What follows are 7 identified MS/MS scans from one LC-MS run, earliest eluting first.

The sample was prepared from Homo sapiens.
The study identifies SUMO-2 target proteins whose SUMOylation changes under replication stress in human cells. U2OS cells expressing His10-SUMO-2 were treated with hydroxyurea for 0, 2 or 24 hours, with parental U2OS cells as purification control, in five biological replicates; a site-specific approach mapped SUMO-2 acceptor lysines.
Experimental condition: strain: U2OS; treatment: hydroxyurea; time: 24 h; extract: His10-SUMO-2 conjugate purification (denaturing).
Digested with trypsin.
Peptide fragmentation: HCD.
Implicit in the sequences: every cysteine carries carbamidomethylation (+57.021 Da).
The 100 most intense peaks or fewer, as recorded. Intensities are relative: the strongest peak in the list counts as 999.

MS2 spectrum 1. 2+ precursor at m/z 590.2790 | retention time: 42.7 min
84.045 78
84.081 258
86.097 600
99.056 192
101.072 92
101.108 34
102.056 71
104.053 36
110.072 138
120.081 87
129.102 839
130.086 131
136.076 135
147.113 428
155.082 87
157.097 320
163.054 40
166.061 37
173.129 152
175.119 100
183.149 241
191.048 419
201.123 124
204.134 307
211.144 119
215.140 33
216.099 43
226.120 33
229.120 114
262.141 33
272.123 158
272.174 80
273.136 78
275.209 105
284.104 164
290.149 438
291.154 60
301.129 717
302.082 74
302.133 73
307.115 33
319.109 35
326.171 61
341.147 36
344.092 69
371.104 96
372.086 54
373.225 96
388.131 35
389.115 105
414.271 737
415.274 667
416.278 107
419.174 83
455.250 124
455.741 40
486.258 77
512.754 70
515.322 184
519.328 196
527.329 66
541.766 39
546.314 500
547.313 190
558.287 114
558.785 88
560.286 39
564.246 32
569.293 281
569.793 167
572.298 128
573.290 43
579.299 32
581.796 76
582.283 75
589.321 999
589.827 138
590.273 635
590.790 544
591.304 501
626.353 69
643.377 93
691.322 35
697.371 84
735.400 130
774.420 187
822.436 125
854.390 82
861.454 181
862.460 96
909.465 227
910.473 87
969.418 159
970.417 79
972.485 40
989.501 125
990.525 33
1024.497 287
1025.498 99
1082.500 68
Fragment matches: y1 (147.113); y2 (204.134); y4 (414.271); y5 (515.322); y6 (643.377); y7 (774.420); y8 (861.454); y9 (989.501); b1 (191.048); b2 (319.109); y1-H2O (129.102); y1-NH3 (130.086); y6-NH3 (626.353); y9-NH3 (972.485); y9-H2O++ (486.258); b2-NH3 (302.082); b3-H2O (388.131); b3-NH3 (389.115); a1 (163.054); imm(Q-NH3) (84.045); imm(K-NH3) (84.081); imm(L/I) (86.097); imm(Q) (101.072); imm(K) (101.108); imm(M) (104.053); y8 iso1 (862.460)
Call: (+43.01)-M(+15.99)QSMQTPLGK [99%]
Modifications: carbamylation on the N-terminus and oxidation on M1; Molecular formula: C47H82N14O17S2; Cleavages seen: 8 of 9

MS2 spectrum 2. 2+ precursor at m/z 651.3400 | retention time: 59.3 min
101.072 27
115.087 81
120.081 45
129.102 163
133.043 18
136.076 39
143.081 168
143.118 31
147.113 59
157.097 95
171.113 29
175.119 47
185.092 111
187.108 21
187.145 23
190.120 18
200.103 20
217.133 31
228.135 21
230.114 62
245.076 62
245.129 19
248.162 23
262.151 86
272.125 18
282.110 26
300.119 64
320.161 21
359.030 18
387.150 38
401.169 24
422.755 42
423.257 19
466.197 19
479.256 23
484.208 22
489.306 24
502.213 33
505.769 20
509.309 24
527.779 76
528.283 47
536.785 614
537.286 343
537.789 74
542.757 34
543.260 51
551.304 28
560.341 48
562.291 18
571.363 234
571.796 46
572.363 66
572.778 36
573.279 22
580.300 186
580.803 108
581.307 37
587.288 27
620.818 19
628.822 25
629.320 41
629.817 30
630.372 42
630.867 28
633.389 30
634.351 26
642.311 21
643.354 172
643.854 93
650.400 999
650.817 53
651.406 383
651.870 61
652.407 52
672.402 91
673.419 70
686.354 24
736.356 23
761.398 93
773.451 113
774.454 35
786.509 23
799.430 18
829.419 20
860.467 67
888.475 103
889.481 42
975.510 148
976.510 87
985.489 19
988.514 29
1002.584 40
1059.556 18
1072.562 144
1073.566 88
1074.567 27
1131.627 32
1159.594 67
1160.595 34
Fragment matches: y1 (175.119); y2 (262.151); y6 (672.402); y7 (773.451); y8 (888.475); y9 (975.510); y10 (1072.562); y10++ (536.785); y11 (1159.594); y11++ (580.300); b1 (143.081); b2 (230.114); y9-H2O++ (479.256); y10-H2O++ (527.779); a1 (115.087); internal SP-CO (157.097); internal SP (185.092); internal VS (187.108); internal SPS (272.125); internal PSD-H2O (282.110); internal PSD (300.119); internal SPSD (387.150); internal PSDT (401.169); internal PSDTT (502.213); y10-H2O++ iso1 (528.283); y10++ iso1 (537.286); y10++ iso2 (537.789); y11++ iso1 (580.803); y11++ iso2 (581.307); y7 iso1 (774.454); y8 iso1 (889.481); y9 iso1 (976.510); y10 iso1 (1073.566); y10 iso2 (1074.567); y11 iso1 (1160.595)
Call: (+43.01)-VSPSDTTPLVSR [99%]
Modifications: carbamylation on the N-terminus; Molecular formula: C54H92N16O21; Cleavages seen: 8 of 11

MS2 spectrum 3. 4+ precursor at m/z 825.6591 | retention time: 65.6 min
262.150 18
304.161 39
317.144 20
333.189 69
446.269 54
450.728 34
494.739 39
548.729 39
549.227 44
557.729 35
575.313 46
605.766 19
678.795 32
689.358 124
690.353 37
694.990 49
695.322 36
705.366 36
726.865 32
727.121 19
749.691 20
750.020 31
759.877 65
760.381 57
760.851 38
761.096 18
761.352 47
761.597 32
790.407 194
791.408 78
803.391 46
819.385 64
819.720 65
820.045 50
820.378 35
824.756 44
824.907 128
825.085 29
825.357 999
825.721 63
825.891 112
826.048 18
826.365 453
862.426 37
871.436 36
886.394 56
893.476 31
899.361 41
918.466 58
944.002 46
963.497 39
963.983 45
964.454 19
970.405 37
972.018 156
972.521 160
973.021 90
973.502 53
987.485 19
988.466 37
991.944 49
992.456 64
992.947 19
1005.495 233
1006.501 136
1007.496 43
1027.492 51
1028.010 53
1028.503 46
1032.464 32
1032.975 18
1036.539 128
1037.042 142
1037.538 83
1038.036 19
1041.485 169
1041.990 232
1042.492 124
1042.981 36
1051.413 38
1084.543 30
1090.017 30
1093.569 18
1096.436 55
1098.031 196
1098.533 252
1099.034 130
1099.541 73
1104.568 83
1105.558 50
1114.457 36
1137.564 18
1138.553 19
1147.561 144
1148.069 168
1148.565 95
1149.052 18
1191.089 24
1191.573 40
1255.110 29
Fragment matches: y2 (262.150); y3 (333.189); y4 (446.269); y5 (575.313); y6 (689.358); y7 (790.407); y8 (918.466); y9 (1005.495); y10 (1104.568); y18++ (972.018); y19++ (1036.539); b3 (317.144); b8 (899.361); b9 (970.405); b11 (1114.457); b11++ (557.729); b13++ (678.795); b17++ (886.394); b19++ (991.944); b20++ (1041.485); b21++ (1098.031); b22++ (1147.561); b23++ (1191.089); b24++ (1255.110); y8-H2O++ (450.728); y9-H2O (987.485); y9-NH3 (988.466); y9-NH3++ (494.739); y18-NH3++ (963.497); y19-NH3++ (1028.010); b11-H2O (1096.436); b11-H2O++ (548.729); b11-NH3++ (549.227); b12-NH3++ (605.766); b20-H2O++ (1032.464); b22-H2O++ (1138.553); y7 iso1 (791.408); y18++ iso1 (972.521); y18++ iso2 (973.021); y9 iso1 (1006.501); y9 iso2 (1007.496); y19-NH3++ iso1 (1028.503); b20-H2O++ iso1 (1032.975); y19++ iso1 (1037.042); y19++ iso2 (1037.538); y19++ iso3 (1038.036); b20++ iso1 (1041.990); b20++ iso2 (1042.492); b21++ iso1 (1098.533); b21++ iso2 (1099.034); b21++ iso3 (1099.541); b22++ iso1 (1148.069); b22++ iso2 (1148.565)
Call: STQEHQGMAGSLEGTTRPNVLVSQTNELASR isolated at M+1 [90%]
Modifications: none; Molecular formula: C134H224N44O51S; Cleavages seen: 18 of 30

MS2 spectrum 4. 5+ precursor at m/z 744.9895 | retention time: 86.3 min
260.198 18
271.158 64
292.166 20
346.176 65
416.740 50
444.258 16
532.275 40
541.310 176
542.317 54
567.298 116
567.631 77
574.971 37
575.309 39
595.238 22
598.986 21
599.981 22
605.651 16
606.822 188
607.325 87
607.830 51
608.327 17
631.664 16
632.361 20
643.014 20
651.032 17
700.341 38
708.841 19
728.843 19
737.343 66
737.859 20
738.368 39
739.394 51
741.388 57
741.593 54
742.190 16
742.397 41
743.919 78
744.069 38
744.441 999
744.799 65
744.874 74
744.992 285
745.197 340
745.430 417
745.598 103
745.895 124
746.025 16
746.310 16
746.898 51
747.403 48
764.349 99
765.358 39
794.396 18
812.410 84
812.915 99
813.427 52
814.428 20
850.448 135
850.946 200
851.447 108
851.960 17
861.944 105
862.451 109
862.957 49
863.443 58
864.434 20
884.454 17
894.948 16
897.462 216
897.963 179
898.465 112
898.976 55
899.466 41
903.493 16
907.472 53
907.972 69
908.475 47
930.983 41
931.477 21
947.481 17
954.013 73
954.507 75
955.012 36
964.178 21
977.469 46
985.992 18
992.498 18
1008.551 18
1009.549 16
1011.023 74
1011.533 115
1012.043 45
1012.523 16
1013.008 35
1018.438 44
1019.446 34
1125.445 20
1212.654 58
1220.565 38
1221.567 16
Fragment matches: y4 (444.258); y5 (541.310); y5++ (271.158); y7++ (416.740); y8 (947.481); y11 (1212.654); y11++ (606.822); y15++ (850.448); y15+++ (567.298); y16++ (907.472); y17+++ (643.014); b8+++ (346.176); b13++ (812.410); b14++ (861.944); b14+++ (574.971); b15++ (897.462); b16++ (954.013); b17++ (1011.023); b12-NH3++ (738.368); parent-NH3^5 (741.388); internal YK (292.166); y5 iso1 (542.317); y15+++ iso1 (567.631); b14+++ iso1 (575.309); y11++ iso1 (607.325); y11++ iso2 (607.830); y11++ iso3 (608.327); parent-NH3^5 iso1 (741.593); b13++ iso1 (812.915); y15++ iso1 (850.946); y15++ iso2 (851.447); b14++ iso1 (862.451); b14++ iso2 (862.957); b15++ iso1 (897.963); b15++ iso2 (898.465); y16++ iso1 (907.972); y16++ iso2 (908.475); b16++ iso1 (954.507); b16++ iso2 (955.012); b17++ iso1 (1011.533)
Call: KLEEERHNLITEMVALNPDFKPPADYKPPATR isolated at M+1 [85%] / KLEEERHNLITEMVALN(+0.98)PDFKPPADYKPPATR [5%]
Modifications: none; Molecular formula: C166H263N45O50S; Cleavages seen: 11 of 31

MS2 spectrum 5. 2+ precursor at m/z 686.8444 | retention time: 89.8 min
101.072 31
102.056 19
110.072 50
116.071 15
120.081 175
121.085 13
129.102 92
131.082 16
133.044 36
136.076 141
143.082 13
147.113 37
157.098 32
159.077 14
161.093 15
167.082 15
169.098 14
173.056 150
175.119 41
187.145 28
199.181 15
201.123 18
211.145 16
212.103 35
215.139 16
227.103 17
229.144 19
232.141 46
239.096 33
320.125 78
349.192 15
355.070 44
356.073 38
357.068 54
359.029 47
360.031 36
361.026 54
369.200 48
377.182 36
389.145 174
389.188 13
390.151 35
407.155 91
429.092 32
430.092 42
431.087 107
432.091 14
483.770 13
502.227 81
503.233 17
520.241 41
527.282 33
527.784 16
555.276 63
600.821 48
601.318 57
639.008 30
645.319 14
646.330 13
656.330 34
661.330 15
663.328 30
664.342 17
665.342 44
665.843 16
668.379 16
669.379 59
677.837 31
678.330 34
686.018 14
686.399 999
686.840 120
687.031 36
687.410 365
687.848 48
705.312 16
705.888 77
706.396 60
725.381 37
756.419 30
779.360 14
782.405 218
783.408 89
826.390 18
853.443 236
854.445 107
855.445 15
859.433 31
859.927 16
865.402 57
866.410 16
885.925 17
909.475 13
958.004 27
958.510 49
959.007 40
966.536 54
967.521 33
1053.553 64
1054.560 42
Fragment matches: y1 (175.119); y2 (232.141); y3 (369.200); y4 (555.276); y6 (725.381); y7 (782.405); y8 (853.443); y9 (966.536); y9++ (483.770); y10 (1053.553); y10++ (527.282); y11++ (600.821); b1 (173.056); b2 (320.125); b3 (407.155); b4 (520.241); b7 (705.312); b3-H2O (389.145); b4-H2O (502.227); parent-H2O++ (677.837); parent-NH3++ (678.330); parent++ (686.840); internal SL (201.123); imm(E) (102.056); imm(H) (110.072); imm(F) (120.081); imm(F) iso1 (121.085); b3-H2O iso1 (390.151); b4-H2O iso1 (503.233); y10++ iso1 (527.784); y11++ iso1 (601.318); y7 iso1 (783.408); y8 iso1 (854.445); y8 iso2 (855.445); y10 iso1 (1054.560)
Call: (+43.01)-EFSLAGGIWHGR [99%]
Modifications: carbamylation on the N-terminus; Molecular formula: C62H89N19O17; Cleavages seen: 11 of 11

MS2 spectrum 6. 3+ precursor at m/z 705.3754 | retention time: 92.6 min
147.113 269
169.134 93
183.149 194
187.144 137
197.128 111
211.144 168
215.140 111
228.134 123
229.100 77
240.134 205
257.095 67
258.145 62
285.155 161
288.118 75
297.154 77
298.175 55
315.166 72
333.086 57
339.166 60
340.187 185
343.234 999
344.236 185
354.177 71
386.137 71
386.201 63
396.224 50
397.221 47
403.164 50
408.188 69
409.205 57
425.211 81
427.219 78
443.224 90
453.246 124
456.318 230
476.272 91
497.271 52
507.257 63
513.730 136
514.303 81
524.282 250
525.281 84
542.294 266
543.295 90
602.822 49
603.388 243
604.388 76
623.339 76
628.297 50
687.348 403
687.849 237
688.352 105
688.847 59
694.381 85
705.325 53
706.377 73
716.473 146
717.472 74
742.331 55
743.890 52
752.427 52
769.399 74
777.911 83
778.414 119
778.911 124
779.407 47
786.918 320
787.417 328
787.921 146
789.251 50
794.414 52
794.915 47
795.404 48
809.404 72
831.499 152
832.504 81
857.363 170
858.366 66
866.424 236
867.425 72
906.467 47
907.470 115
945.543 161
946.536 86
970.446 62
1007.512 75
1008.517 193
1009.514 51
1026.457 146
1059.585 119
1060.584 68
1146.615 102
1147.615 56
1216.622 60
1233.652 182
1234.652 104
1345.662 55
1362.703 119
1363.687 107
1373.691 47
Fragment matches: y1 (147.113); y3 (343.234); y4 (456.318); y5 (603.388); y6 (716.473); y7 (831.499); y8 (945.543); y9 (1059.585); y10 (1146.615); y11 (1233.652); y12 (1362.703); y14++ (786.918); b3 (258.145); b4 (386.201); b5 (443.224); b6 (542.294); b8 (752.427); y11-NH3 (1216.622); y12-NH3 (1345.662); y14-H2O++ (777.911); y14-NH3++ (778.414); b3-H2O (240.134); b5-H2O (425.211); b6-H2O (524.282); internal VP-CO (169.134); internal PL-CO (183.149); internal VP (197.128); internal PL (211.144); internal VQ (228.134); internal VQG (285.155); internal SVQ-H2O (297.154); internal SVQ (315.166); internal PLE (340.187); internal PLES (427.219); internal PLESSN (628.297); y3 iso1 (344.236); b6-H2O iso1 (525.281); b6 iso1 (543.295); y5 iso1 (604.388); y6 iso1 (717.472); y14-NH3++ iso1 (778.911); y14-NH3++ iso2 (779.407); y14++ iso1 (787.417); y14++ iso2 (787.921); y7 iso1 (832.504); y9 iso1 (1060.584); y10 iso1 (1147.615); y11 iso1 (1234.652)
Call: ASVQGVPLESSNNDIFLPVK [99%]
Modifications: none; Molecular formula: C94H152N24O31; Cleavages seen: 15 of 19

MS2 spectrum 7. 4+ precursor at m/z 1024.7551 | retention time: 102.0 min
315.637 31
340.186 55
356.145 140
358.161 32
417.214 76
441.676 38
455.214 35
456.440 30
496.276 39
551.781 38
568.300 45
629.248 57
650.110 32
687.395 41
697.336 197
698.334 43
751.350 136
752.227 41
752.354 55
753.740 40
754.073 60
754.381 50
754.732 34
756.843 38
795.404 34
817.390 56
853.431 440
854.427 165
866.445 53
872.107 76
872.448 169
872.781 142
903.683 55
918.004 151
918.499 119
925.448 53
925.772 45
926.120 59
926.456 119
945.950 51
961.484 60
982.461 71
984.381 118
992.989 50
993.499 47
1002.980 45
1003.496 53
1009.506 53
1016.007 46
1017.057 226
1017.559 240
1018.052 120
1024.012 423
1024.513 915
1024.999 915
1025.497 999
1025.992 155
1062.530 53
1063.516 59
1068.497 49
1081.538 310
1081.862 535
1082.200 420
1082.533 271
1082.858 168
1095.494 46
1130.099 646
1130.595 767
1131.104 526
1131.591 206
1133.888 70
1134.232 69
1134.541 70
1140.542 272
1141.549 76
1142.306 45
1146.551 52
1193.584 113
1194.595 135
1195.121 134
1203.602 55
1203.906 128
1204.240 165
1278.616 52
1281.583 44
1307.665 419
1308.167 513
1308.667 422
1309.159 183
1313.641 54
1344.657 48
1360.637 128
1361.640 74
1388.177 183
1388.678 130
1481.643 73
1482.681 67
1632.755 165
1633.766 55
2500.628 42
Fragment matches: y10 (1140.542); y17++ (918.004); y19++ (1017.057); y21++ (1130.099); y21+++ (753.740); y22++ (1194.595); y24++ (1307.665); y24+++ (872.107); y25+++ (925.448); y28+++ (1062.530); y29+++ (1081.538); b3 (358.161); b4 (455.214); b5 (568.300); b6 (697.336); b8 (853.431); b11 (1193.584); internal EPL (340.186); internal EEP (356.145); internal PLEGV (496.276); b6 iso1 (698.334); y21+++ iso1 (754.073); b8 iso1 (854.427); y24+++ iso1 (872.448); y24+++ iso2 (872.781); y17++ iso1 (918.499); y19++ iso1 (1017.559); y19++ iso2 (1018.052); y21++ iso1 (1130.595); y21++ iso2 (1131.104); y10 iso1 (1141.549); y24++ iso1 (1308.167); y24++ iso2 (1308.667); y24++ iso3 (1309.159)
Call: VEEPLEGVGPWQCPEEPEPTPGLVLSKPALEEEEAPR isolated at M+1 [90%]
Modifications: only the fixed ones; Molecular formula: C181H280N44O62S; Cleavages seen: 14 of 36